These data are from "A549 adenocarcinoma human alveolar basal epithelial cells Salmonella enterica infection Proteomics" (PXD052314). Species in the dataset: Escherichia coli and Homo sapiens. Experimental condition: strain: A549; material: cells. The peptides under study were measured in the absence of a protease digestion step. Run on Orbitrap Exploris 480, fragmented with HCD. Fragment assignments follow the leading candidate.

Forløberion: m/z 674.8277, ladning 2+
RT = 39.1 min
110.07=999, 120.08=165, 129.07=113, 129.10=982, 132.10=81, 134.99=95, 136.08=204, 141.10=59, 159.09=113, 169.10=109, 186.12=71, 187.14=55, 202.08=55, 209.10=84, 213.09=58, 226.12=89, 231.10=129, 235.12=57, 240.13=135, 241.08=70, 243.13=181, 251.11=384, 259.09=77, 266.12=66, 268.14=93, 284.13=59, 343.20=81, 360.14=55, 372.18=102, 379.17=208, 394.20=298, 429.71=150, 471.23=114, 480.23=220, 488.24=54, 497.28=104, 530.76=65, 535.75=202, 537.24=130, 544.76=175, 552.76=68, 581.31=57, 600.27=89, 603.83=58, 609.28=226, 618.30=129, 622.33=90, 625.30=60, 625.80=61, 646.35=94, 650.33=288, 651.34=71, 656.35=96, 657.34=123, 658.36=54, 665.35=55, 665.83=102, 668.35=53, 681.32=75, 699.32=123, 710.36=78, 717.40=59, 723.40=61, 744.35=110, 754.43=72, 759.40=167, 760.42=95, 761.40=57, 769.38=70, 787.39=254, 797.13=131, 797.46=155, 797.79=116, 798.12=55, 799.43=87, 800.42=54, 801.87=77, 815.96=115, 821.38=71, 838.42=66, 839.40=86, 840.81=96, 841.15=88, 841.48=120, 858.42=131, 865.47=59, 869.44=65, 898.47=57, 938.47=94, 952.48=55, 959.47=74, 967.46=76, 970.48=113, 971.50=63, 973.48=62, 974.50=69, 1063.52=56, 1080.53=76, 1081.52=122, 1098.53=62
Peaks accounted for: [(132.10, "y1+ +L"), (699.32, "y6+"), (869.44, "y8+ +GI"), (970.48, "y9+ +T"), (1098.53, "y10+ +Q"), (618.30, "y11++ +H"), (251.11, "b2+ +(ac)-AH"), (379.17, "b3+ +Q"), (537.24, "b5+ +TG"), (650.33, "b6+ +I"), (787.39, "b7+ +H"), (394.20, "b7++"), (858.42, "b8+ +A"), (429.71, "b8++"), (959.47, "b9+ +T"), (480.23, "b9++"), (544.76, "b10++ +E"), (609.28, "b11++ +E"), (243.13, "y2-H2O+"), (372.18, "y3-H2O+"), (681.32, "y6-H2O+"), (952.48, "y9-H2O+"), (1080.53, "y10-H2O+"), (1081.52, "y10-NH3+"), (769.38, "b7-H2O+"), (471.23, "b9-H2O++"), (535.75, "b10-H2O++"), (600.27, "b11-H2O++"), (622.33, "a6+"), (665.83, "precursor-H2O++"), (209.10, "int(HA)"), (213.09, "int(TE-H2O)"), (231.10, "int(TE)"), (241.08, "int(EE-H2O)"), (259.09, "int(EE)"), (266.12, "int(HQ)"), (360.14, "int(TEE)"), (110.07, "Imm-H")]
Possible peptides:
1. (ac)-AHQTGIHATEEL, high
Molecular formula: C57H89N17O21
Theoretical neutral mass: 1347.6419 Da
Mass error: -0.8 ppm
Matched intensity: 49%
Bonds covered: 11 of 11
Neutral mass: 1347.641 Da